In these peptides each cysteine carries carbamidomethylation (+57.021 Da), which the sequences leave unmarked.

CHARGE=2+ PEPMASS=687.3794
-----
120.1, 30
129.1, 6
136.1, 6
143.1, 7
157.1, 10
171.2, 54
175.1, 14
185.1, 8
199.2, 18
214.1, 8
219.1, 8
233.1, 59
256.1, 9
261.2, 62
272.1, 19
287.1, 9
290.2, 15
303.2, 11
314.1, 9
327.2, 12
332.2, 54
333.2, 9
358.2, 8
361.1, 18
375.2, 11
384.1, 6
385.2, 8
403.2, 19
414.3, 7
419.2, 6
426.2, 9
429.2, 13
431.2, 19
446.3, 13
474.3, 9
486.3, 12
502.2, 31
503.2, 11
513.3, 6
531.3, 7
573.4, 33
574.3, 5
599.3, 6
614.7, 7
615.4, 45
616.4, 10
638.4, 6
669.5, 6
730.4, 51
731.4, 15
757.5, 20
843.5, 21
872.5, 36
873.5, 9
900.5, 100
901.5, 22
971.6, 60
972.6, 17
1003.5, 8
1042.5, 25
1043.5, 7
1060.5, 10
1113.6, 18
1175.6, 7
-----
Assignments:
175.1: y1 +R
303.2: y2 +Q
431.2: y3 +Q
502.2: y4 +A
615.4: y5 +L
730.4: y6 +D
843.5: y7 +L
900.5: y8 +G
971.6: y9 +A
486.3: y9(2+)
1042.5: y10 +A
1113.6: y11 +A
261.2: b2 +LF
332.2: b3 +A
403.2: b4 +A
474.3: b5 +A
531.3: b6 +G
872.5: b9 +LDL
157.1: y1-18
414.3: y3-17
314.1: b3-18
385.2: b4-18
513.3: b6-18
233.1: a2
375.2: a4
446.3: a5
120.1: imm F
503.2: y4 13C
616.4: y5 13C
731.4: y6 13C
873.5: b9 13C
901.5: y8 13C
972.6: y9 13C
1043.5: y10 13C
Assignment: LFAAAGLDLAQQR (leaning) or IFAAAGLDLAQQR (doubtful)
Observed mass: 1372.744 Da

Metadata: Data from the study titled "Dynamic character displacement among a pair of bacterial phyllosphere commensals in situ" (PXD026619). The study covers Rhizobium sp. Leaf68 and Sphingomonas sp. Leaf257. The proteins were cleaved with trypsin. Fragmentation was carried out by HCD, with Orbitrap Fusion as the instrument. Low-resolution MS/MS; allow 0.5 m/z on fragment masses.